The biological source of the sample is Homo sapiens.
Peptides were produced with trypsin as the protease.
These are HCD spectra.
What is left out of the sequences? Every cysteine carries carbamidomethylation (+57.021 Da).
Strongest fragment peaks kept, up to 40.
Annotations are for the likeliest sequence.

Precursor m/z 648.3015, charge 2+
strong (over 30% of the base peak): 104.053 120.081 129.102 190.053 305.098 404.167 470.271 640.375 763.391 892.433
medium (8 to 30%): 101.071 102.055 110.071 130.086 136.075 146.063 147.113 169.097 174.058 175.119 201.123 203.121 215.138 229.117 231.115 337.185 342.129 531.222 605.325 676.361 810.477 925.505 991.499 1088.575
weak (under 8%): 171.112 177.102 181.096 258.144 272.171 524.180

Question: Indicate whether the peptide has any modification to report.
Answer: Yes. Present: acetylation on the N-terminus.

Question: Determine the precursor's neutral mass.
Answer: 1294.588 Da, obtained as 2 × (m/z − 1.00728).

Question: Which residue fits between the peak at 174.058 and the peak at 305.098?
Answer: Taking the difference yields 131.040, in agreement with methionine (M), residue mass 131.040.

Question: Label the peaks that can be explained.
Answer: 102.055 immonium E, 104.053 immonium M, 146.063 a1, 174.058 b1, 175.119 y1, 201.123 internal VE-CO, 203.121 internal MV-CO, 215.138 internal TI, 229.117 internal VE, 231.115 internal MV, 305.098 b2, 404.167 b3, 605.325 y5, 676.361 y6, 763.391 y7, 892.433 y8, 991.499 y9

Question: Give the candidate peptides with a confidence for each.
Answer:
#1 [Acetyl]-MMVESASETIR, 99%

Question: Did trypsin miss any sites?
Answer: The peptide contains none.